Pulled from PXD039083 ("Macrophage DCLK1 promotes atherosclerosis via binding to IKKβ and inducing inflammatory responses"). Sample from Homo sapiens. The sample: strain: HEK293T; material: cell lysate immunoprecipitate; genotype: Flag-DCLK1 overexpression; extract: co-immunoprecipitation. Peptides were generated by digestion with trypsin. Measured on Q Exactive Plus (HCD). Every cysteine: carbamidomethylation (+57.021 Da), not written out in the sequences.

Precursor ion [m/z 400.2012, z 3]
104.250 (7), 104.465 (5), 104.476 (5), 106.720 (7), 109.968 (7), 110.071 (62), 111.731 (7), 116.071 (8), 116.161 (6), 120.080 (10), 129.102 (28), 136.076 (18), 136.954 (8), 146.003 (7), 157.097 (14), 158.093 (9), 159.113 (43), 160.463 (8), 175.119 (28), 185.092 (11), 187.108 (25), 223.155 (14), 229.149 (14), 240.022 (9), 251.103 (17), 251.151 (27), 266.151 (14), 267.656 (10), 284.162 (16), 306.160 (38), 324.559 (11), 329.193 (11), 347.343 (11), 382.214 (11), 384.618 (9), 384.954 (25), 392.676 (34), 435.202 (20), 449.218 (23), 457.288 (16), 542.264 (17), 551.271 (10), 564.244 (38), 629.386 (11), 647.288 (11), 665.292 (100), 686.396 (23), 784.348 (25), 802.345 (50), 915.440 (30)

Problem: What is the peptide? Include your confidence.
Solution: {"PSVLHTEEMR": "very strong"}

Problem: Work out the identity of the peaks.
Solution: y5 = 665.292 | Imm-H = 110.071 | y6 = 802.345 | int(SV-28) = 159.113 | y4 = 564.244 | y2 = 306.160 | y6-18^2 = 392.676 | y7 = 915.440 | y1 = 175.119 | int(LH) = 251.151 | y6-18 = 784.348 | int(SV) = 187.108 | y7-18^2 = 449.218 | y3 = 435.202 | y9-18^2 = 542.264 | b3 = 284.162 | a2 = 157.097 | b3-18 = 266.151 | int(LH-28) = 223.155 | b2 = 185.092 | y5-18 = 647.288 | y9^2 = 551.271 | b5^2 = 267.656 | y1-17 = 158.093

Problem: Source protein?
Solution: Putative protein FAM10A5 (ST13P5, Q8NFI4), residues 20 to 29 (other genes whose proteins hold it: 1).

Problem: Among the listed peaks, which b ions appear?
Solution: b2, b3 and b5.